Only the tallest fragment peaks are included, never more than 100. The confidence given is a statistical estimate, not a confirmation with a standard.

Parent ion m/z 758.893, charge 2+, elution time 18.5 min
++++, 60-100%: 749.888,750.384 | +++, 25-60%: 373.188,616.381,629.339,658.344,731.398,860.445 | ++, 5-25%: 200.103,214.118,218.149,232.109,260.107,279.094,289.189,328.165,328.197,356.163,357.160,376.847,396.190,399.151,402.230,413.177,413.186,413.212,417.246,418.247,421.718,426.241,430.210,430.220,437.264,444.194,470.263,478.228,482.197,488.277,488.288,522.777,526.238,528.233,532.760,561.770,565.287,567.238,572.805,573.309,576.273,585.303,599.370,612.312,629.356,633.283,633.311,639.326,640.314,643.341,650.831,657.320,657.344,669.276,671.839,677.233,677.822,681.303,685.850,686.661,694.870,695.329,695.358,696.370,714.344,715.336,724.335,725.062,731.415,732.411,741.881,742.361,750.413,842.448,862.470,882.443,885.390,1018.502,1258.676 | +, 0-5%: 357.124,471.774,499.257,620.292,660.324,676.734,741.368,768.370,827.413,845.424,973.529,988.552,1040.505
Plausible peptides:
- QMIGNIEDKAQAAK, 0.99
Modified residues: none
Molecular formula: C63H109N19O22S
Calculated mass: 1515.7715 Da
Explained intensity: 53%
Backbone bonds with an ion: 13 of 13
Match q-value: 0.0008
Residues whose order the peaks leave open: none
Fragment ions: 218.149 y2, 289.189 y3, 417.246 y4, 488.288 y5, 616.381 y6, 731.398 y7, 860.445 y8, 973.529 y9, 572.805 y11^2, 629.339 y12^2, 694.870 y13^2, 260.107 b2, 373.188 b3, 430.210 b4, 657.344 b6, 685.850 b13^2, 842.448 y8-H2O, 421.718 y8-H2O^2, 356.163 b3-NH3, 413.186 b4-NH3, 526.238 b5-H2O, 639.326 b6-H2O, 640.314 b6-NH3, 768.370 b7-H2O, 232.109 a2, 749.888 precursor-H2O^2, 750.384 precursor-NH3^2, 200.103 AQ internal, 328.197 KAQ internal, 573.309 y11^2+i

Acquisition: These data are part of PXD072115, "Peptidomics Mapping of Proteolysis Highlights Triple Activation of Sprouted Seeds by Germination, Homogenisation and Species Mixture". The instrument used was timsTOF Pro.